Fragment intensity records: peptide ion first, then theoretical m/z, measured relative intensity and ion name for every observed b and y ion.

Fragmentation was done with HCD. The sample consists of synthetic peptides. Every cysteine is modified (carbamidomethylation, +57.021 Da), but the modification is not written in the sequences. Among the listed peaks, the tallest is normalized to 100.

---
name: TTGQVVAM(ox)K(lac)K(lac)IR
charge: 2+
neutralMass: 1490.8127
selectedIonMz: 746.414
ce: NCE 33
Mz: [175.119,203.103,260.124,288.203,388.183,453.758,487.251,488.319,503.292,552.826,586.320,688.435,835.471,906.508,1005.576,1104.645,1232.703,1289.725,1390.772]
intensity: [26,38,4,13,35,5,14,17,4,2,4,22,27,95,100,47,5,16,2]
label: ["y1","b2","b3","y2","b4","y6^2+","b5","y3","y7^2+","y8^2+","b6","y4","y5","y6","y7","y8","y9","y10","y11"]

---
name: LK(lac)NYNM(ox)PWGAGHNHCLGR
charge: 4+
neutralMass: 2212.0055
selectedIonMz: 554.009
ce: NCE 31
Mz: [175.119,232.140,296.160,314.207,341.163,345.224,353.182,360.170,426.700,428.250,475.722,539.752,591.314,642.314,705.357,852.392,893.416,950.437]
intensity: [64,9,18,100,10,15,28,10,30,65,18,44,76,1,79,50,7,6]
label: ["y1","y2","b4^2+","b2","y9^3+","y3","b5^2+","y10^3+","b6^2+","b3","y8^2+","y10^2+","b4","y5","b5","b6","y7","y8"]

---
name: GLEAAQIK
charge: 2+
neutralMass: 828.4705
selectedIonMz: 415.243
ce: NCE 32
Mz: [147.113,171.113,230.150,260.197,300.155,388.255,442.230,459.293,530.330,570.288,659.372,683.372]
intensity: [22,63,1,30,6,9,2,25,54,1,100,2]
label: ["y1","b2","y4^2+","y2","b3","y3","b5","y4","y5","b6","y6","b7"]

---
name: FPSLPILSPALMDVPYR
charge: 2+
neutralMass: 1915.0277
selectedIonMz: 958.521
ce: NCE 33
Mz: [175.119,245.128,332.160,435.235,445.245,531.276,534.303,542.297,649.330,655.381,736.403,780.371,893.455,964.492,1061.545,1148.577,1261.661,1374.745,1471.798,1584.882,1671.914]
intensity: [8,18,32,16,12,2,49,2,3,2,3,3,3,3,48,45,27,10,100,3,8]
label: ["y1","b2","b3","y3","b4","y9^2+","y4","b5","y5","b6","y13^2+","y6","y7","y8","y9","y10","y11","y12","y13","y14","y15"]

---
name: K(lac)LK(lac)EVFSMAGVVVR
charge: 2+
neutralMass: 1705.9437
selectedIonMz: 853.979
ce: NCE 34
Mz: [175.119,274.187,314.207,373.256,483.265,514.324,529.346,600.383,618.321,643.366,731.423,818.455,965.524,1064.592,1193.635,1393.751,1532.839]
intensity: [100,6,35,6,5,34,6,10,9,8,5,30,52,40,54,35,7]
label: ["y1","y2","b2","y3","y9^2+","b3","y5","y6","b10^2+","b4","y7","y8","y9","y10","y11","y12","b13"]

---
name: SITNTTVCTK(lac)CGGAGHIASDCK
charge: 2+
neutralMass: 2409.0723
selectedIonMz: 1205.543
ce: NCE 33
Mz: [201.123,302.171,416.214,517.262,887.404,1015.463]
intensity: [84,100,44,57,76,50]
label: ["b2","b3","b4","b5","y8","y10"]

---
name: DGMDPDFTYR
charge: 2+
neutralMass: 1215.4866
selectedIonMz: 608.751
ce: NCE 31
Mz: [173.056,175.119,304.096,338.182,351.166,399.693,419.123,439.230,586.298,701.325,798.378,913.405,1101.467]
intensity: [12,31,21,6,6,28,16,19,39,18,100,14,2]
label: ["b2","y1","b3","y2","y5^2+","y6^2+","b4","y3","y4","y5","y6","y7","y9"]

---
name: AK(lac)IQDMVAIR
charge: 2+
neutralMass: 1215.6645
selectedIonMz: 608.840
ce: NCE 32
Mz: [175.119,272.160,288.203,359.240,380.189,385.245,458.309,513.303,573.321,589.349,628.330,704.376,759.371,832.435,858.439,945.519]
intensity: [37,100,13,13,3,12,4,6,6,25,3,34,4,68,1,79]
label: ["y1","b2","y2","y3","b6^2+","b3","y4","b4","y9^2+","y5","b5","y6","b6","y7","b7","y8"]